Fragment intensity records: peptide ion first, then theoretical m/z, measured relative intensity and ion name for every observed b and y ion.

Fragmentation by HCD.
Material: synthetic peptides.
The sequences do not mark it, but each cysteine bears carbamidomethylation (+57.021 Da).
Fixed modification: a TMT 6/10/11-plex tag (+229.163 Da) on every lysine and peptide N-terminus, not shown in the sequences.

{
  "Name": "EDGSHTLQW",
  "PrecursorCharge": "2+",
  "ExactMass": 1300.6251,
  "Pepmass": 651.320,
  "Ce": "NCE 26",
  "peaks": [[549.275, 100, "b8++"], [428.704, 33, "b6++"], [969.484, 29, "b7"], [485.246, 27, "b7++"], [755.352, 18, "b5"], [856.400, 17, "b6"], [333.156, 13, "y2"], [378.180, 12, "b5++"], [618.293, 7, "b4"], [474.240, 6, "b2"], [828.400, 4, "y7"], [205.097, 3, "y1"], [414.704, 3, "y7++"], [531.261, 2, "b3"]]
}

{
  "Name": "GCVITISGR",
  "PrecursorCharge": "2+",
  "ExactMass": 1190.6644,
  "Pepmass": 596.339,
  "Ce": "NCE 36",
  "peaks": [[760.422, 100, "b5"], [659.375, 86, "b4"], [546.291, 85, "b3"], [175.119, 61, "y1"], [447.222, 44, "b2"], [646.388, 33, "y6"], [533.304, 29, "y5"], [873.507, 27, "b6"], [287.192, 22, "b1"], [319.172, 22, "y3"], [960.539, 22, "b7"], [745.457, 21, "y7"], [905.487, 19, "y8"], [1017.560, 18, "b8"], [432.257, 15, "y4"], [232.140, 13, "y2"]]
}

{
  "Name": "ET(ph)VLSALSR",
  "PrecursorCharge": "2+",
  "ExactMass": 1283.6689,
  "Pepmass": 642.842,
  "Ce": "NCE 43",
  "peaks": [[175.119, 100, "y1"], [359.213, 45, "b1"], [745.457, 29, "y7"], [646.388, 27, "y6"], [533.304, 24, "y5"], [262.151, 17, "y2"], [446.272, 9, "y4"], [375.235, 7, "y3"], [540.227, 7, "b2"]]
}

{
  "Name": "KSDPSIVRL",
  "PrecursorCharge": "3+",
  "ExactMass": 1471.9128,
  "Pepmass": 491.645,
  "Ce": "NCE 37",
  "peaks": [[395.247, 100, "b3++"], [684.440, 41, "y6"], [487.290, 15, "b5++"], [543.832, 12, "b6++"], [593.366, 5, "b7++"], [294.218, 2, "b1++"], [132.102, 1, "y1"], [288.203, 1, "y2"], [337.734, 1, "b2++"], [443.774, 1, "b4++"], [587.388, 1, "y5"]]
}

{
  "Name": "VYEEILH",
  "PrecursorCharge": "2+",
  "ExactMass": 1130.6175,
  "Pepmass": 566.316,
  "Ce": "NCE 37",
  "peaks": [[156.077, 100, "y1"], [750.387, 88, "b4"], [863.471, 37, "b5"], [621.345, 20, "b3"], [269.161, 16, "y2"], [329.239, 13, "b1"], [976.555, 10, "b6"], [492.302, 7, "b2"], [382.245, 2, "y3"]]
}

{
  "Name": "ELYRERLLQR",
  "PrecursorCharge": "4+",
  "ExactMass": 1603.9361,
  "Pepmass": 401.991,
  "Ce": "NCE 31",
  "peaks": [[359.213, 100, "b1"], [416.262, 79, "y3"], [472.297, 79, "b2"], [175.119, 50, "y1"], [303.178, 43, "y2"], [407.748, 36, "y6++"], [477.615, 36, "b9+++"], [359.540, 21, "b6+++"], [529.346, 21, "y4"], [343.227, 14, "y5++"], [396.234, 14, "b4++"], [460.756, 14, "b5++"], [397.235, 7, "b7+++"], [434.929, 7, "b8+++"], [635.360, 7, "b3"]]
}

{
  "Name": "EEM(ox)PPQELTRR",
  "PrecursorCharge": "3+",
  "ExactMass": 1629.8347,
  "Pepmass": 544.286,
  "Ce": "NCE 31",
  "peaks": [[635.291, 100, "b3"], [175.119, 61, "y1"], [488.255, 49, "b2"], [498.783, 46, "y8++"], [273.180, 42, "y4++"], [728.869, 39, "b10++"], [572.301, 28, "y9++"], [359.213, 14, "b1"], [674.394, 12, "y5"], [432.268, 10, "y3"], [899.506, 10, "y7"], [545.352, 9, "y4"], [636.822, 9, "y10++"], [331.220, 8, "y2"], [450.257, 8, "y7++"], [1086.497, 8, "b7"], [337.701, 7, "y5++"], [802.453, 7, "y6"], [166.114, 3, "y2++"], [732.344, 3, "b4"], [957.455, 3, "b6"], [216.638, 2, "y3++"], [401.730, 2, "y6++"], [996.559, 2, "y8"]]
}

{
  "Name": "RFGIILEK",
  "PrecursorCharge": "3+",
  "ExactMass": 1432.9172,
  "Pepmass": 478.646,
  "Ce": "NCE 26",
  "peaks": [[505.318, 100, "y2"], [618.402, 86, "y3"], [465.310, 55, "b6++"], [408.768, 49, "b5++"], [376.276, 48, "y1"], [529.832, 42, "b7++"], [352.226, 19, "b4++"], [731.486, 16, "y4"], [309.705, 14, "y3++"], [816.529, 12, "b5"], [703.445, 11, "b4"], [295.684, 9, "b3++"], [193.639, 7, "b1++"], [901.592, 4, "y6"], [366.247, 3, "y4++"]]
}

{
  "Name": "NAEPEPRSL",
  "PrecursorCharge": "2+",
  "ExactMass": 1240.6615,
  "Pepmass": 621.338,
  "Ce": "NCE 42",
  "peaks": [[472.288, 100, "y4"], [544.293, 68, "b3"], [344.213, 31, "b1"], [415.250, 30, "b2"], [770.388, 30, "b5"], [698.383, 25, "y6"], [641.346, 8, "b4"], [219.134, 5, "y2"], [512.275, 5, "b7++"], [898.463, 3, "y8"], [132.102, 2, "y1"], [375.235, 2, "y3"], [555.791, 2, "b8++"], [827.426, 1, "y7"], [867.441, 1, "b6"]]
}